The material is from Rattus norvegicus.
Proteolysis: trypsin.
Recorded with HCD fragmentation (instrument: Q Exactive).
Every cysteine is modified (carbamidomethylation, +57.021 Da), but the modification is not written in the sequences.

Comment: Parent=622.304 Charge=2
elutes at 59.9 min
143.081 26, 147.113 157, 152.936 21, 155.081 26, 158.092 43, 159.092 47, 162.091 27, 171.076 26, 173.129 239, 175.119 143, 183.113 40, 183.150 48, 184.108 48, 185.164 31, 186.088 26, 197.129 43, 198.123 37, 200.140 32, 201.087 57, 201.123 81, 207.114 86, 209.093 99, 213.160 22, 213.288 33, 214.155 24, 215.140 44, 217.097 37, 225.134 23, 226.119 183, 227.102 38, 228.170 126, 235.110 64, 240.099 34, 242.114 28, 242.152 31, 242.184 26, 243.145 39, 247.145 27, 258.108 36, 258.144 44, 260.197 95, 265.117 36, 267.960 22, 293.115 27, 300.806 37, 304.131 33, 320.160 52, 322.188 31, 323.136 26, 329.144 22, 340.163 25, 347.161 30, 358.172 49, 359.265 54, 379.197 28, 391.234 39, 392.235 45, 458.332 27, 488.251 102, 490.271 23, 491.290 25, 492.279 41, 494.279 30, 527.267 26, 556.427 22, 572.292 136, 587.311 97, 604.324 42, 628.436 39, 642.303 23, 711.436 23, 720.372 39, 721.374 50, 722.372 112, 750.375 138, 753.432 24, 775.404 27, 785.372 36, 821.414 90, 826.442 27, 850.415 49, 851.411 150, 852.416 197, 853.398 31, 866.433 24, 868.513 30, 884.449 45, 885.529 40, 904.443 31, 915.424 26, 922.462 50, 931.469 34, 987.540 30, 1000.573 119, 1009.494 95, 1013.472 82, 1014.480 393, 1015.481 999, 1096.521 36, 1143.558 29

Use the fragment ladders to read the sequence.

Precursor: m/z 622.304; charge: 2+; neutral mass: 1242.593 Da.

y series, read from the C-terminus, starting from water plus a proton (19.018):
y1 175.119: +156.101 = R
y(n) 488.251: +313.132 = residues not identified by this step
y(n) 587.311: +99.060 = V
y(n) 750.375: +163.064 = Y
y(n) 821.414: +71.039 = A
y(n) 922.462: +101.048 = T
y(n) 1009.494: +87.032 = S
y(n) 1096.521: +87.027 = S
How far from the last y ion to MH+? 147.08 = F

The steps fix FSSTAYV[gap 313.132]R, where a mass stands for residues that they leave open.

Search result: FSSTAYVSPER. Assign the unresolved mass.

313.132: SPE, 313.127 by calculation
Total: 1242.588 Da calculated, 1242.593 Da from the precursor.

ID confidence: 0.99
Fragment annotation: y1 = 175.119; y6 = 750.375; y4 = 488.251; y5 = 587.311; y9 = 1009.494; y7 = 821.414; a2 = 207.114; b2 = 235.110; y8 = 922.462; y1-NH3 = 158.092; b2-H2O = 217.097; y10 = 1096.521; b3-H2O = 304.131; y8-H2O = 904.443